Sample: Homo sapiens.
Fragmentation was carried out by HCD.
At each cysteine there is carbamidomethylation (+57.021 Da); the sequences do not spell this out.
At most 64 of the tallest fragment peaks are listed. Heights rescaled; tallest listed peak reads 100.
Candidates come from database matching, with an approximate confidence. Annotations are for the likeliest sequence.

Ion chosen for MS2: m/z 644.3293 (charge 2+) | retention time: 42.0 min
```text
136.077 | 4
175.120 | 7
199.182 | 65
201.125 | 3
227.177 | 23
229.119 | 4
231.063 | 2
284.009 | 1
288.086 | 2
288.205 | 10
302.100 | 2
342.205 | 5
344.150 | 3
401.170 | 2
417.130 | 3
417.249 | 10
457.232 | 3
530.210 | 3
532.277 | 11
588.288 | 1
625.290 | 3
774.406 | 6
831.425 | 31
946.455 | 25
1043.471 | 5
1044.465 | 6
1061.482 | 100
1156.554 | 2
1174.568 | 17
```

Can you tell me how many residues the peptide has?
Peptide length = 11 residues.

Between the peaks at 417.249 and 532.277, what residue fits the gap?
Gap 115.028: aspartate (D), residue mass 115.027.

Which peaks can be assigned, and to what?
175.12 -> y1 +R, 288.21 -> y2 +I, 417.25 -> y3 +E, 532.28 -> y4 +D, 774.41 -> y6 +EI, 831.43 -> y7 +G, 946.46 -> y8 +D, 1061.48 -> y9 +D, 1174.57 -> y10 +L, 227.18 -> b2 +IL, 342.21 -> b3 +D, 457.23 -> b4 +D, 1043.47 -> y9-H2O, 1044.47 -> y9-NH3, 1156.55 -> y10-H2O, 625.29 -> b6-H2O, 199.18 -> a2, 201.13 -> internal LD-CO, 229.12 -> internal LD, 231.06 -> internal DD, 288.09 -> internal DDG, 302.10 -> internal DGE, 344.15 -> internal LDD, 401.17 -> internal LDDG, 417.13 -> internal DDGE

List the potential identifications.
1. ILDDGEIDEIR 99%

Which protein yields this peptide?
IQ motif and ubiquitin-like domain-containing protein (IQUB, Q8NA54), residues 762 to 772.